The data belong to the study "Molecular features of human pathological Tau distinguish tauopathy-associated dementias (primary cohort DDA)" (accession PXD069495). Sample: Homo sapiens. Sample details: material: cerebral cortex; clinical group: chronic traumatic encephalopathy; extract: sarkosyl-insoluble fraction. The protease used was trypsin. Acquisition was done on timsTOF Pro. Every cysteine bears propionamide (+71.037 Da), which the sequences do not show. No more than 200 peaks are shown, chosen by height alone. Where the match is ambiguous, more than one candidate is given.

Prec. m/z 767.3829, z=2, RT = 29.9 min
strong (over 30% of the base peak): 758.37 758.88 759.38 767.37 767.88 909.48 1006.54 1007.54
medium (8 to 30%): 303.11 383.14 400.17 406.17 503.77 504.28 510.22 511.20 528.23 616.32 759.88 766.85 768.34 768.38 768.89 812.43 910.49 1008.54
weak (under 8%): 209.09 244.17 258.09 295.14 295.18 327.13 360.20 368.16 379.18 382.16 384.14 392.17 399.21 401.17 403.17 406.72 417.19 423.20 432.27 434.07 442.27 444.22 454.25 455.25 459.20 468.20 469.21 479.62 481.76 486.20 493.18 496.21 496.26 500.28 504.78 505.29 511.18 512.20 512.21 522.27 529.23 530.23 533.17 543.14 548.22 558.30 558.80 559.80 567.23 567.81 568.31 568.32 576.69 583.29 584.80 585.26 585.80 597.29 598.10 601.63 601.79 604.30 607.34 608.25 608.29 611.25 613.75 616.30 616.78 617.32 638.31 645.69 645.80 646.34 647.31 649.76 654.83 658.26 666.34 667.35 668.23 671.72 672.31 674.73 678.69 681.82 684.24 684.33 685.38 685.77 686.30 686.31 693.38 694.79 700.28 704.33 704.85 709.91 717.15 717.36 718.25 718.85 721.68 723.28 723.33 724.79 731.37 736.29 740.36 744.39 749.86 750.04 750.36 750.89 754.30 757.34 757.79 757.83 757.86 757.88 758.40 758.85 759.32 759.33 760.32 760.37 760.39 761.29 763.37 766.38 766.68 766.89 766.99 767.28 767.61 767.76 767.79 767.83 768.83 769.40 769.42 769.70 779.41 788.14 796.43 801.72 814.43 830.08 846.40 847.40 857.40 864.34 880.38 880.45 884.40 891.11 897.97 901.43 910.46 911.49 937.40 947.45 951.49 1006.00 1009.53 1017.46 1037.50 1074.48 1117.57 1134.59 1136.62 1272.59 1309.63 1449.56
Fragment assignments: 244.17 y2 +PK | 442.27 y4 +PT | 616.32 y5 +C | 812.43 y7 +PV | 406.72 y7 2+ | 909.48 y8 +P | 1006.54 y9 +P | 503.77 y9 2+ | 1134.59 y10 +Q | 567.81 y10 2+ | 654.83 y11 2+ +C | 400.17 b3 +QPC | 528.23 b4 +Q | 1117.57 y10-NH3 | 558.80 y10-H2O 2+ | 209.09 b2-NH3 | 382.16 b3-H2O | 383.14 b3-NH3 | 510.22 b4-H2O | 511.20 b4-NH3 | 608.25 b5-NH3 | 704.33 b6-H2O | 901.43 b8-NH3 | 1074.48 b9-H2O | 1272.59 b11-H2O | 758.37 parent-H2O 2+ | 758.88 parent-NH3 2+ | 303.11 internal-CQ | 401.17 b3 M+1 | 504.28 y9 2+ M+1 | 504.78 y9 2+ M+2 | 512.20 b4-NH3 M+1 | 529.23 b4 M+1 | 617.32 y5 M+1 | 759.38 parent-NH3 2+ M+1 | 759.88 parent-NH3 2+ M+2 | 910.49 y8 M+1 | 911.49 y8 M+2 | 1007.54 y9 M+1 | 1008.54 y9 M+2
Peptide: QPCQPPPVCPTPK
Est. probability: 99%
Other contenders: none in contention
Modified residues: only the fixed ones | Chemical formula: C67H108N18O19S2 | Calculated monoisotopic mass: 1532.7480 Da | Precursor mass error: +2.1 ppm | Explained intensity: 52% | Cleavages seen: 8 of 12 | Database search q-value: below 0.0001 | Observed mass: 1532.751 Da | Order taken from the database: Q1-P2, P7-V8, P10-T11, P12-K13